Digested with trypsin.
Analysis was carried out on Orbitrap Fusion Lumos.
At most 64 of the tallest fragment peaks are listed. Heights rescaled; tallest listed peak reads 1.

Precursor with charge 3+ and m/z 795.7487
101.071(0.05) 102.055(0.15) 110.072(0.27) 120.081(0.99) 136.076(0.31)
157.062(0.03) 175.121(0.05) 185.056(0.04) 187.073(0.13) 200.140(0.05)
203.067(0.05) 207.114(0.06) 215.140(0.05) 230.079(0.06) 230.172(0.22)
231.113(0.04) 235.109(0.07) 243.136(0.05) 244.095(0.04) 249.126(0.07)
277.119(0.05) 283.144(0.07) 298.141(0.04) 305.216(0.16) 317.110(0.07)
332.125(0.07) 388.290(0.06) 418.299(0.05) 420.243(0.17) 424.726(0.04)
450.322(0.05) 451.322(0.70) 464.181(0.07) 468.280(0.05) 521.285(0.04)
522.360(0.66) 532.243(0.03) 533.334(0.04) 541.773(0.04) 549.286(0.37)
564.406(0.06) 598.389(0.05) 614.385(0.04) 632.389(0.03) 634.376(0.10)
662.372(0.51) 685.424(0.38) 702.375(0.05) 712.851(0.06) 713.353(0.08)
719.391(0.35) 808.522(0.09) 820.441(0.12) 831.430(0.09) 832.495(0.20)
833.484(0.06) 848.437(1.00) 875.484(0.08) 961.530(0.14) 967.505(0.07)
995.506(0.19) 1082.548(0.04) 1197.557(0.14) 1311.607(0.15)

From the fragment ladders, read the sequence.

In neutral form, the 3+ precursor at m/z 795.7487 has a mass of 2384.224 Da.

Starting from water plus a proton (19.018), the y series reads from the C-terminus:
y1 451.322: +432.304 = K(+304.21)
y2 522.360: +71.038 = A
y3 685.424: +163.064 = Y
y4 832.495: +147.071 = F
y5 961.530: +129.035 = E
From: last y ion; to: whole peptide (MH+); difference: 1423.70 = a stretch that the mass alone does not identify

b series (read from the N-terminus; start 1.007, a proton):
b1 420.243: +419.236 = D with the terminal +304.21
b2 549.286: +129.043 = E
b3 662.372: +113.086 = L/I
b4 719.391: +57.019 = G
b5 848.437: +129.046 = E
b6 995.506: +147.069 = F
b8 1197.557: +202.051 = a gap, perhaps D + S
b9 1311.607: +114.050 = N

From b 1311.607, y 961.530 and the neutral mass: 113.10 = L/I

Together the steps give [+304.2071]-DELGEF(202.051 Da)NLEFYAK[+304.2071], with each open stretch written as its mass. Each L may be isoleucine.

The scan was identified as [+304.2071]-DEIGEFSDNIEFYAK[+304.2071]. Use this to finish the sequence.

202.051: SD, 202.059 by calculation
The peptide's calculated mass is 2384.203 Da.

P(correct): 99%
Annotation:
451.32,y1
522.36,y2
685.42,y3
832.50,y4
961.53,y5
420.24,b1
549.29,b2
662.37,b3
719.39,b4
848.44,b5
995.51,b6
1197.56,b8
1311.61,b9
634.38,a3
820.44,a5
967.51,a6
185.06,internal-SD-H2O
187.07,internal-GE
203.07,internal-SD
207.11,internal-FS-CO
215.14,internal-EI-CO
230.08,internal-DN
235.11,internal-FS
243.14,internal-EI
249.13,internal-EF-CO
277.12,internal-EF
317.11,internal-SDN
464.18,internal-FSDN
102.06,imm. E
120.08,imm. F
136.08,imm. Y
305.22,cleaved tag